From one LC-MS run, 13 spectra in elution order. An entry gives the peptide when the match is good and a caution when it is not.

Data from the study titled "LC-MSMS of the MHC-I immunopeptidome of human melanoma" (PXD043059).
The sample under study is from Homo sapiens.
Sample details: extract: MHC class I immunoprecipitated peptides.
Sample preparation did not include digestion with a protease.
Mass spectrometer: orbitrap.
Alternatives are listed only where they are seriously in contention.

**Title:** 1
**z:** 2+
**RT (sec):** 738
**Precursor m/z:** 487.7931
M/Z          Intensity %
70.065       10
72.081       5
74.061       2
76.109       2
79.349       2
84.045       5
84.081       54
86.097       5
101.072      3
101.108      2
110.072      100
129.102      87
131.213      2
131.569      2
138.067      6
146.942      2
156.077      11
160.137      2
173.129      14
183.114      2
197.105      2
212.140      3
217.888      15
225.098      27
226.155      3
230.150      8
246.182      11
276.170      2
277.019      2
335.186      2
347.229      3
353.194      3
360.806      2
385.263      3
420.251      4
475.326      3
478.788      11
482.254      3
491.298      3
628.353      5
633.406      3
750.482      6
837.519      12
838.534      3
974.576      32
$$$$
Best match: HSKFKTKV
Match probability: 99%
Could also be: none found
Molecular formula: C45H75N13O11
Theoretical neutral mass: 973.5709 Da
Taxon: Homo sapiens
Observed mass: 973.572 Da
Annotated peaks: [(72.081, "imm. V"), (74.061, "imm. T"), (84.081, "imm. K-NH3"), (101.108, "imm. K"), (110.072, "imm. H"), (197.105, "a2"), (212.140, "internal KT-H2O"), (225.098, "b2"), (230.150, "internal KT"), (246.182, "y2"), (276.170, "internal KF"), (335.186, "b3-H2O"), (347.229, "y3"), (353.194, "b3"), (420.251, "b7-H2O^2+"), (475.326, "y4"), (478.788, "parent-H2O^2+"), (482.254, "b4-H2O"), (491.298, "internal SKFK"), (628.353, "b5"), (750.482, "y6"), (837.519, "y7"), (974.576, "parent")]

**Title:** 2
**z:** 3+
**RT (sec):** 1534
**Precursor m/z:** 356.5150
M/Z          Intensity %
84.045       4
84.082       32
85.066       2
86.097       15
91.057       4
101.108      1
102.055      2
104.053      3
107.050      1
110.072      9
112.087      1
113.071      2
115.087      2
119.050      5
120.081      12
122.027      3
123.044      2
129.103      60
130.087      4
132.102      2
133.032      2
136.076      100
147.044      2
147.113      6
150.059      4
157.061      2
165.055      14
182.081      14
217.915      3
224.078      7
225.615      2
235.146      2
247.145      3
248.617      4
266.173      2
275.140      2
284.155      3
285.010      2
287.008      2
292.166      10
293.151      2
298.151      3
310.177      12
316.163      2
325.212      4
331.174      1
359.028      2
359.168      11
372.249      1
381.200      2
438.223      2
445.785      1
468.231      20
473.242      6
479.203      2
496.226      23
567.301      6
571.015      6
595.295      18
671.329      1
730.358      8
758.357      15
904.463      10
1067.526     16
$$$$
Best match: SDRHVYKY
Match probability: 99%
Could also be: none found
Molecular formula: C48H70N14O14
Theoretical neutral mass: 1066.5196 Da
Observed mass: 1066.523 Da
Annotated peaks: [(84.082, "imm. K-NH3"), (101.108, "imm. K"), (110.072, "imm. H"), (112.087, "imm. R-NH3"), (136.076, "imm. Y"), (182.081, "y1"), (248.617, "b4^2+"), (292.166, "y2-H2O"), (293.151, "y2-NH3"), (298.151, "b5^2+"), (310.177, "y2"), (331.174, "a3"), (359.168, "b3"), (468.231, "a4"), (473.242, "y3"), (479.203, "b4-NH3"), (496.226, "b4"), (567.301, "a5"), (595.295, "b5"), (758.357, "b6"), (1067.526, "parent")]

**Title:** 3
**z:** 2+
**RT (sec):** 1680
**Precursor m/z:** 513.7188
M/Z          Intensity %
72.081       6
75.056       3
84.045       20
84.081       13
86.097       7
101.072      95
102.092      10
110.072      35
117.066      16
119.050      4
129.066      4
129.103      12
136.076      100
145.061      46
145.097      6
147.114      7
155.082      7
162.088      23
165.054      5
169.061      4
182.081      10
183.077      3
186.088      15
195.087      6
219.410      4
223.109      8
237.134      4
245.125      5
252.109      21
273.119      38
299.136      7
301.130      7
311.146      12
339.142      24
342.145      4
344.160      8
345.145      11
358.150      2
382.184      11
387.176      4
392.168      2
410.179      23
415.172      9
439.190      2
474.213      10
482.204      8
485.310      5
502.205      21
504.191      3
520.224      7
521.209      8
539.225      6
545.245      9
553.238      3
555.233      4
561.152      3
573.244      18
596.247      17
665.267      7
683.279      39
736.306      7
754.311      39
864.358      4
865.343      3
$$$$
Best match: SGQASGGHYY
Match probability: 99%
Could also be: none found
Molecular formula: C44H59N13O16
Theoretical neutral mass: 1025.4203 Da
Observed mass: 1025.423 Da
Annotated peaks: [(84.045, "imm. Q-NH3"), (101.072, "imm. Q"), (110.072, "imm. H"), (117.066, "a2"), (136.076, "imm. Y"), (145.061, "b2"), (182.081, "y1"), (186.088, "internal GQ"), (195.087, "internal GH"), (245.125, "a3"), (252.109, "internal GGH"), (273.119, "b3"), (301.130, "internal HY"), (339.142, "internal SGGH"), (342.145, "y6^2+"), (344.160, "b4"), (345.145, "y2"), (358.150, "internal GHY"), (415.172, "internal GGHY"), (482.204, "y3"), (539.225, "y4"), (596.247, "y5"), (665.267, "b8-NH3"), (683.279, "y6"), (736.306, "y7-H2O"), (754.311, "y7"), (864.358, "y8-H2O"), (865.343, "y8-NH3")]

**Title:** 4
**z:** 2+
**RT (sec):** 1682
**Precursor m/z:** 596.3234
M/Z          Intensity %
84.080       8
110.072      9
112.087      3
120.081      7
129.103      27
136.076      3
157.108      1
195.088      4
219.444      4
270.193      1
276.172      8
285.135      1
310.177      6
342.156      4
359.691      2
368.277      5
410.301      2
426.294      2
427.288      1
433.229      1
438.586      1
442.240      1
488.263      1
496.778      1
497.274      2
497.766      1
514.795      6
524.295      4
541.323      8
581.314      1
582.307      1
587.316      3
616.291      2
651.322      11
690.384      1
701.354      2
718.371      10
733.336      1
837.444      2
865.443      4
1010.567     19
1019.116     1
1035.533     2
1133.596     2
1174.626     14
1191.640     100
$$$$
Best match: RLRDGHFKY
Match probability: 99%
Could also be: none found
Molecular formula: C54H82N18O13
Theoretical neutral mass: 1190.6309 Da
Taxon: Homo sapiens
Observed mass: 1190.632 Da
Annotated peaks: [(84.080, "imm. K-NH3"), (110.072, "imm. H"), (112.087, "imm. R-NH3"), (120.081, "imm. F"), (136.076, "imm. Y"), (270.193, "b2"), (310.177, "y2"), (342.156, "internal GHF"), (359.691, "b6-NH3^2+"), (426.294, "b3"), (433.229, "b7-NH3^2+"), (442.240, "internal LRDG"), (496.778, "b8-H2O^2+"), (497.274, "b8-NH3^2+"), (524.295, "b4-NH3"), (541.323, "b4"), (581.314, "b5-NH3"), (587.316, "parent-H2O^2+"), (651.322, "y5"), (718.371, "b6-NH3"), (865.443, "b7-NH3"), (1010.567, "b8"), (1035.533, "y8"), (1191.640, "parent")]

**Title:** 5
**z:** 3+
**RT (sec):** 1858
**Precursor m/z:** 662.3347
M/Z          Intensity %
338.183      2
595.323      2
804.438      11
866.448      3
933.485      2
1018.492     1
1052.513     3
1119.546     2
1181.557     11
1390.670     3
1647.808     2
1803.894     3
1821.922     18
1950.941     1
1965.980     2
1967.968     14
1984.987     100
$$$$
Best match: KQRYLDEADRDKERY
Match probability: 90%
Could also be: none found
Molecular formula: C84H133N27O29
Theoretical neutral mass: 1983.9763 Da
Taxon: Homo sapiens
Observed mass: 1983.982 Da
Annotated peaks: [(338.183, "y2"), (595.323, "y4"), (804.438, "b6"), (866.448, "y6"), (933.485, "b7"), (1052.513, "y8"), (1119.546, "b9"), (1181.557, "y9"), (1390.670, "b11"), (1647.808, "b13"), (1803.894, "b14"), (1984.987, "parent")]

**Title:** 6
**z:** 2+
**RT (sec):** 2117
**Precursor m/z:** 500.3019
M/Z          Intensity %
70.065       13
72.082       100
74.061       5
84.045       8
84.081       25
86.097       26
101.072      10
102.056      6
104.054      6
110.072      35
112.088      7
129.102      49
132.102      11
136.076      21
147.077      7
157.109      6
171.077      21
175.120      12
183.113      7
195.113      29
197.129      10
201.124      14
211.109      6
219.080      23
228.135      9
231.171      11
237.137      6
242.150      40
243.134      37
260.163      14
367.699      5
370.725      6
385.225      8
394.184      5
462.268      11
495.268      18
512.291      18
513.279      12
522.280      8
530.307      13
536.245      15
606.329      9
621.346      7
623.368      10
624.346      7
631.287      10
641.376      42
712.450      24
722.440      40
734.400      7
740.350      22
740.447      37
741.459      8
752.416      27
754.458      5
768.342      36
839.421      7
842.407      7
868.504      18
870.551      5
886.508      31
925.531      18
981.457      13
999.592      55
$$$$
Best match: EVRQKVQL
Match probability: 99%
Could also be: none found
Molecular formula: C43H78N14O13
Theoretical neutral mass: 998.5873 Da
Taxon: Homo sapiens
Observed mass: 998.589 Da
Annotated peaks: [(72.082, "imm. V"), (84.045, "imm. E-H2O"), (84.081, "imm. K-NH3"), (86.097, "imm. L/I"), (101.072, "imm. Q"), (102.056, "a1"), (112.088, "imm. R-NH3"), (132.102, "y1"), (201.124, "a2"), (211.109, "b2-H2O"), (242.150, "y2-H2O"), (243.134, "y2-NH3"), (260.163, "y2"), (370.725, "b6^2+"), (385.225, "b3"), (495.268, "b4-H2O"), (513.279, "b4"), (623.368, "b5-H2O"), (624.346, "b5-NH3"), (641.376, "b5"), (712.450, "a6"), (722.440, "b6-H2O"), (740.447, "b6"), (754.458, "y6-NH3"), (868.504, "b7"), (870.551, "y7"), (999.592, "parent")]

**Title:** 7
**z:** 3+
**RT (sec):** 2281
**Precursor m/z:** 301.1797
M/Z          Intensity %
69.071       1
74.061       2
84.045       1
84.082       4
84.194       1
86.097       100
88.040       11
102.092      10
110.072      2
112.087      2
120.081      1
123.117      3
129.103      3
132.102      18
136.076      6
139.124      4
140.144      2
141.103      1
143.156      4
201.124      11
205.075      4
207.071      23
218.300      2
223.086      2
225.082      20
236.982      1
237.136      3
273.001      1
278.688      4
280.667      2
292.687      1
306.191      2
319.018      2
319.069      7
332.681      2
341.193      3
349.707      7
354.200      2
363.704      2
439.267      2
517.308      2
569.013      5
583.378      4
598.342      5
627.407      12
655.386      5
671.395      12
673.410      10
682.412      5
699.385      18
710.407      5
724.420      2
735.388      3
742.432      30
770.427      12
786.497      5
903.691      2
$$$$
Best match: DLRGRTAL
Match probability: 99%
Could also be: none found
Molecular formula: C37H68N14O12
Theoretical neutral mass: 900.5141 Da
Taxon: Homo sapiens
Observed mass: 900.517 Da
Annotated peaks: [(74.061, "imm. T"), (86.097, "imm. L/I"), (88.040, "a1"), (112.087, "imm. R-NH3"), (132.102, "y1"), (201.124, "a2"), (341.193, "b6-H2O^2+"), (517.308, "y5"), (598.342, "b5"), (671.395, "a6"), (673.410, "y6"), (699.385, "b6"), (742.432, "a7"), (770.427, "b7"), (786.497, "y7")]

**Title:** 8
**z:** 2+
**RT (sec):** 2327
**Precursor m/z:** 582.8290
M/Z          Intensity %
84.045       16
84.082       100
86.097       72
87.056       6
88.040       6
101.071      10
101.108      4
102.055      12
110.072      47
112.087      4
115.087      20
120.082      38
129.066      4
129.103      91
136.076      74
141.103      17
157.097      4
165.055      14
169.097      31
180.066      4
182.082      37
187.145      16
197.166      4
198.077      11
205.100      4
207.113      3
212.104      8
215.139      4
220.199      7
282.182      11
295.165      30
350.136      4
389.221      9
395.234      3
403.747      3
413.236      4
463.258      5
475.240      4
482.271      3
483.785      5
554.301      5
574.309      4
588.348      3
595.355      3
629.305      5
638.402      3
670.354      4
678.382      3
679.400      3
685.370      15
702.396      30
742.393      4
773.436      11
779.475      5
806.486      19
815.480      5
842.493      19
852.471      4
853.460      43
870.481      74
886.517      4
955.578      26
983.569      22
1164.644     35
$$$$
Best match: KIM[Oxidation]KANPALY
Match probability: 99%
Could also be: none found
Molecular formula: C53H89N13O14S
Theoretical neutral mass: 1163.6373 Da
Taxon: Homo sapiens
Observed mass: 1163.643 Da
Annotated peaks: [(84.082, "imm. K-NH3"), (86.097, "imm. L/I"), (87.056, "imm. N"), (101.108, "a1"), (136.076, "imm. Y"), (182.082, "y1"), (282.182, "internal PAL"), (295.165, "y2"), (389.221, "b3"), (463.258, "y4"), (574.309, "parent-NH3^2+"), (588.348, "b5"), (638.402, "b6-CH4SO"), (685.370, "b6-NH3"), (702.396, "b6"), (806.486, "b8-CH4SO"), (842.493, "a8"), (852.471, "b8-H2O"), (853.460, "b8-NH3"), (870.481, "b8"), (955.578, "a9"), (983.569, "b9"), (1164.644, "parent")]

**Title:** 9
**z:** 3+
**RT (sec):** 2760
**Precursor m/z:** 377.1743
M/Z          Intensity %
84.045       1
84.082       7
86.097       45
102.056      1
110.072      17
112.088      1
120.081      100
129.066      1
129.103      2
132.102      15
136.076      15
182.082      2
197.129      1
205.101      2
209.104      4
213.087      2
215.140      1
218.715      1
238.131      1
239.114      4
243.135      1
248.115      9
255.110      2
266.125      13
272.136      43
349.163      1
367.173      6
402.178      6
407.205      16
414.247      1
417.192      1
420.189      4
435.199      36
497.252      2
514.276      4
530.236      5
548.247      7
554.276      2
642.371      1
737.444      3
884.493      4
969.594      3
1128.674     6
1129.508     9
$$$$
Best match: RDYFGAHTY
Match probability: 98%
Could also be: none found
Molecular formula: C52H68N14O15
Theoretical neutral mass: 1128.4989 Da
Taxon: Homo sapiens
Observed mass: 1128.501 Da
Annotated peaks: [(110.072, "imm. H"), (112.088, "imm. R-NH3"), (120.081, "imm. F"), (129.066, "internal GA"), (136.076, "imm. Y"), (182.082, "y1"), (209.104, "internal AH"), (239.114, "internal HT"), (255.110, "b2-NH3"), (266.125, "internal GAH"), (272.136, "b2"), (367.173, "internal GAHT"), (402.178, "y3-H2O"), (407.205, "a3"), (417.192, "b3-H2O"), (420.189, "y3"), (435.199, "b3"), (530.236, "y5-H2O"), (548.247, "y5"), (1129.508, "parent")]

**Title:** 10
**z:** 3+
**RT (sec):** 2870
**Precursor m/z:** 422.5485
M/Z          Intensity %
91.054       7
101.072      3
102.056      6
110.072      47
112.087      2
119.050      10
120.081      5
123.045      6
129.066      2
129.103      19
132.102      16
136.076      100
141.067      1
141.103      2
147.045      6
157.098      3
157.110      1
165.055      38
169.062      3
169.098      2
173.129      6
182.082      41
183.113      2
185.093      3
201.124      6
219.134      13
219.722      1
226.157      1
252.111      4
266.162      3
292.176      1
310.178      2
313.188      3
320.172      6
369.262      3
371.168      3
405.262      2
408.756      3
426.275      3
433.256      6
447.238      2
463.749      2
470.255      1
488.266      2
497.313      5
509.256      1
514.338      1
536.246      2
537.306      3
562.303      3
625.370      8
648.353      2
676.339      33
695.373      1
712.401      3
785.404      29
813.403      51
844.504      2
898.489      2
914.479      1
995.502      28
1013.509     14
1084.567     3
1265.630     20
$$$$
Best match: RYLEGGHISAY
Match probability: 99%
Could also be: none found
Molecular formula: C57H84N16O17
Theoretical neutral mass: 1264.6200 Da
Taxon: Homo sapiens
Observed mass: 1264.624 Da
Annotated peaks: [(102.056, "imm. E"), (110.072, "imm. H"), (112.087, "imm. R-NH3"), (136.076, "imm. Y"), (173.129, "internal IS-CO"), (182.082, "y1"), (183.113, "internal IS-H2O"), (201.124, "internal IS"), (252.111, "internal GGH"), (292.176, "a2"), (320.172, "b2"), (405.262, "a3"), (433.256, "b3"), (463.749, "b8^2+"), (562.303, "b4"), (648.353, "a6"), (676.339, "b6"), (785.404, "a7"), (813.403, "b7"), (995.502, "b9-H2O"), (1013.509, "b9"), (1084.567, "b10"), (1265.630, "parent")]

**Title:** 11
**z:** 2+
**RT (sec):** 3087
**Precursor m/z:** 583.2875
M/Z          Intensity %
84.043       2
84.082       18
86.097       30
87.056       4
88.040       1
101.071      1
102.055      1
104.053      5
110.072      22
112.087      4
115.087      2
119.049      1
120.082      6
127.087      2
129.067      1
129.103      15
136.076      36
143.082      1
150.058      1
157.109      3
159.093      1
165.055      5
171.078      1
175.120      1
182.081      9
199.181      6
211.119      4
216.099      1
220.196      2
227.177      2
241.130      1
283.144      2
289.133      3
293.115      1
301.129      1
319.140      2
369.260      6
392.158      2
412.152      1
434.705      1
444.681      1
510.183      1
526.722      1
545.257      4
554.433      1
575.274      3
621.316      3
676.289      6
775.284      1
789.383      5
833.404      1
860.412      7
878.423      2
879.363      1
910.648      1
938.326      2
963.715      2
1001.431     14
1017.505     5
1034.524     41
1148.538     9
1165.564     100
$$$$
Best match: unidentified
Observed mass: 1164.560 Da

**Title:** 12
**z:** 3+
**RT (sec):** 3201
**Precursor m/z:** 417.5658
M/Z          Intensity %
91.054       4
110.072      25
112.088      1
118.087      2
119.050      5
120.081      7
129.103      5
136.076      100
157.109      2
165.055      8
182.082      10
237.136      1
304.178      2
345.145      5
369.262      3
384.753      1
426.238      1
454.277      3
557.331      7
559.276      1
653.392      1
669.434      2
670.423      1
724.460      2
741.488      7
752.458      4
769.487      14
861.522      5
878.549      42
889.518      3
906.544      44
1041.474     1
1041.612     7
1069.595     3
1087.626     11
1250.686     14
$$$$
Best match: RFPRIVHYY
Match probability: 99%
Could also be: none found
Molecular formula: C61H87N17O12
Theoretical neutral mass: 1249.6720 Da
Taxon: Homo sapiens
Observed mass: 1249.676 Da
Annotated peaks: [(110.072, "imm. H"), (112.088, "imm. R-NH3"), (120.081, "imm. F"), (136.076, "imm. Y"), (182.082, "y1"), (237.136, "internal VH"), (304.178, "b2"), (345.145, "y2"), (369.262, "internal RIV"), (557.331, "b4"), (653.392, "b5-NH3"), (670.423, "b5"), (741.488, "a6"), (752.458, "b6-NH3"), (769.487, "b6"), (878.549, "a7"), (889.518, "b7-NH3"), (906.544, "b7"), (1041.612, "a8"), (1069.595, "b8"), (1250.686, "parent")]

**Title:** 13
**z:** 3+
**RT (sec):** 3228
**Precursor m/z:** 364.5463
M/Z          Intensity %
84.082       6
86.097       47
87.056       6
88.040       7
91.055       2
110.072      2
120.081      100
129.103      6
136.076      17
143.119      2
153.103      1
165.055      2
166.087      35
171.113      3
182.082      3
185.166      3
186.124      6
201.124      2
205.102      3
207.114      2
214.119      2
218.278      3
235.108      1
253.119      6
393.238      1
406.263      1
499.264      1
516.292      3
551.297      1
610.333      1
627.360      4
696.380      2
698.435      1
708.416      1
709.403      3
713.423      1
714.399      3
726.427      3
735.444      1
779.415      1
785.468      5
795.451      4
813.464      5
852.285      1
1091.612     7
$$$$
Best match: NVREKVISF
Match probability: 99%
Could also be: none found
Molecular formula: C49H82N14O14
Theoretical neutral mass: 1090.6135 Da
Taxon: Homo sapiens
Observed mass: 1090.617 Da
Annotated peaks: [(84.082, "imm. K-NH3"), (86.097, "imm. L/I"), (87.056, "a1"), (120.081, "imm. F"), (166.087, "y1"), (186.124, "a2"), (201.124, "internal IS"), (214.119, "b2"), (235.108, "y2-H2O"), (253.119, "y2"), (499.264, "b4"), (610.333, "b5-NH3"), (627.360, "b5"), (698.435, "a6"), (708.416, "b6-H2O"), (709.403, "b6-NH3"), (726.427, "b6")]